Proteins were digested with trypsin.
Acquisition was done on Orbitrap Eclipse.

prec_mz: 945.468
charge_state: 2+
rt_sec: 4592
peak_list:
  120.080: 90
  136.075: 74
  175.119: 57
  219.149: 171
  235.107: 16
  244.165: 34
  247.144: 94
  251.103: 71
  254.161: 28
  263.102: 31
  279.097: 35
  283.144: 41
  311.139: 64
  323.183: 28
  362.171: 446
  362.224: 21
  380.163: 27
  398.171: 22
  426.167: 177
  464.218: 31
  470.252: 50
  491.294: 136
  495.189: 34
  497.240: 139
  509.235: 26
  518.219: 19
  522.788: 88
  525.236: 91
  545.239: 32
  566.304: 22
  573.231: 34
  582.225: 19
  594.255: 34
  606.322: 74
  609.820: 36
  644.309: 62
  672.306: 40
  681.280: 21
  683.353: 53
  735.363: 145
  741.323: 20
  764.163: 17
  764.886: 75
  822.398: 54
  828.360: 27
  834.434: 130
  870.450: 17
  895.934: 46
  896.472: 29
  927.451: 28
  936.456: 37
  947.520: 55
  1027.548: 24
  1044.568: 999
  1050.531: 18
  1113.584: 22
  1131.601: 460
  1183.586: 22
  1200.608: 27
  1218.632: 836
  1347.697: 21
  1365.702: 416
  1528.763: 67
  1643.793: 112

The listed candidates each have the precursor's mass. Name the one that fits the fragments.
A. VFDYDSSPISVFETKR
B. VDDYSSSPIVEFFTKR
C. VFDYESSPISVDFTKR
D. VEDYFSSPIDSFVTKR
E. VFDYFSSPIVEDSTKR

Option E, VFDYFSSPIVEDSTKR. Matched b and y ions by option: 11 for A, 2 for B, 12 for C, 3 for D and 23 for E.

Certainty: confident, 99%
Marked peaks:
175.119 y1
491.294 y4
606.322 y5
735.363 y6
834.434 y7
947.520 y8
1044.568 y9
522.788 y9++
1131.601 y10
566.304 y10++
1218.632 y11
609.820 y11++
1365.702 y12
683.353 y12++
1528.763 y13
764.886 y13++
1643.793 y14
822.398 y14++
895.934 y15++
247.144 b2
362.171 b3
525.236 b4
672.306 b5
1027.548 y9-NH3
1113.584 y10-H2O
1347.697 y12-H2O
741.323 b6-H2O
828.360 b7-H2O
219.149 a2
497.240 a4
644.309 a5
936.456 precursor-H2O++
235.107 int. FS
251.103 int. DY-CO
263.102 int. FD
279.097 int. DY
283.144 int. YF-CO
311.139 int. YF
380.163 int. YFS-H2O
398.171 int. YFS
426.167 int. FDY
573.231 int. FDYF
120.080 imm F
136.075 imm Y